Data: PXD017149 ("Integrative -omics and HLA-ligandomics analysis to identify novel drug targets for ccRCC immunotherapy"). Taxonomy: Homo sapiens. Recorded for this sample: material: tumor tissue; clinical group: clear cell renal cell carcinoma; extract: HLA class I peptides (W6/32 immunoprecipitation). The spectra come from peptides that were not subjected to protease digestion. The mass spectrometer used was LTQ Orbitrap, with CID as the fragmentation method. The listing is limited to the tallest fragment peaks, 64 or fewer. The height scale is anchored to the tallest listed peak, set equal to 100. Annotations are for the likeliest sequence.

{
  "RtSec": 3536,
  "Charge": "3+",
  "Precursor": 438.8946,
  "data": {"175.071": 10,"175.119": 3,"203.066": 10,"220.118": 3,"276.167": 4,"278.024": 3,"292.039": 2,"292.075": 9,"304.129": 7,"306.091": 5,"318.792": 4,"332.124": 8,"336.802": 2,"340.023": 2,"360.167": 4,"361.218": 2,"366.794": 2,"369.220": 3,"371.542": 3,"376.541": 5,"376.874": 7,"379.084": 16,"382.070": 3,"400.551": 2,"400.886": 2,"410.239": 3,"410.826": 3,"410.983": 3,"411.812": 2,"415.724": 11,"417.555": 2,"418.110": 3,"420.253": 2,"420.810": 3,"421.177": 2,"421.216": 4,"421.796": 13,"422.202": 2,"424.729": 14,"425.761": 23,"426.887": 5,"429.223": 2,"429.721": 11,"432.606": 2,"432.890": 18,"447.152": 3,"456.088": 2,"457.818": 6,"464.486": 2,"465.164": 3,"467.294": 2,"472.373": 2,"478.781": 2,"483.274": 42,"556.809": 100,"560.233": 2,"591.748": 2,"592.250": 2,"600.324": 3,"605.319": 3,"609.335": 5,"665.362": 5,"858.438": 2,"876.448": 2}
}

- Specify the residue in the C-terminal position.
  R, arginine.

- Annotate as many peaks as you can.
  - 175.119: y1
- 276.167: y2
- 220.118: y3++
- 609.335: y5
- 369.220: y6++
- 425.761: y7++
- 483.274: y8++
- 556.809: y9++
- 371.542: y9+++
- 600.324: y10++
- 400.551: y10+++
- 203.066: b2
- 465.164: b4
- 876.448: b8
- 421.216: y3-H2O
- 422.202: y3-NH3
- 332.124: b3-H2O
- 447.152: b4-H2O
- 560.233: b5-H2O
- 858.438: b8-H2O
- 429.721: b8-H2O++
- 175.071: a2
- 432.890: prec-H2O+++
- 400.886: y10+++ 13C

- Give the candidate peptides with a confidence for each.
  {"DSFDLKGIYTR": "99%"}